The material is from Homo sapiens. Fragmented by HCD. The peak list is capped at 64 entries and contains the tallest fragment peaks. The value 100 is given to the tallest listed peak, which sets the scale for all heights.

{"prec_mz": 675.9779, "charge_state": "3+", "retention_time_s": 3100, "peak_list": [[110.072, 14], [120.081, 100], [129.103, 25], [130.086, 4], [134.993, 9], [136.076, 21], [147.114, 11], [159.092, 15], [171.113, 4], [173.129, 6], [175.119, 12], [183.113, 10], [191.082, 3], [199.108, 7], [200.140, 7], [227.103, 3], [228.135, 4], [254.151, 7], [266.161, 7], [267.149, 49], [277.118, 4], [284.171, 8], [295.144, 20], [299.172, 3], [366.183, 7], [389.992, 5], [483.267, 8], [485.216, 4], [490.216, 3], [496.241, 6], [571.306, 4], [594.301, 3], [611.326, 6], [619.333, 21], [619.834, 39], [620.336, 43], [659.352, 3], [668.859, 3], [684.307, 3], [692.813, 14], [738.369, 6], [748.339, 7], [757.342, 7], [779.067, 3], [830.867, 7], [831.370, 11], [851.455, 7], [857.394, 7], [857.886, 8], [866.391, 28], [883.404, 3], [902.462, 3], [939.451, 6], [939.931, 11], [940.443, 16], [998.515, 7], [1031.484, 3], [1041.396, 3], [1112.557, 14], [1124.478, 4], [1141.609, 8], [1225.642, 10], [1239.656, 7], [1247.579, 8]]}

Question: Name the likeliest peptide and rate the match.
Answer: FFAFEHSEEYQQAQHK (99%)

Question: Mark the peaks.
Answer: 120.081 [imm. F], 267.149 [a2], 866.391 [b7], 129.103 [y1-H2O], 136.076 [imm. Y], 295.144 [b2], 692.813 [y11++], 110.072 [imm. H], 147.114 [y1], 939.931 [y15++], 831.370 [y13++ 13C], 1247.579 [y10], 857.886 [y14-NH3++], 284.171 [y2], 483.267 [y4], 366.183 [b3], 266.161 [y2-H2O], 757.342 [y12++], 748.339 [y12-H2O++], 857.394 [y14-H2O++], 830.867 [y13++], 611.326 [y5], 1124.478 [b9], 130.086 [y1-NH3], 485.216 [AFEH internal], 277.118 [FE internal], 902.462 [y7], 594.301 [y5-NH3], 1031.484 [y8], 684.307 [y11-NH3++]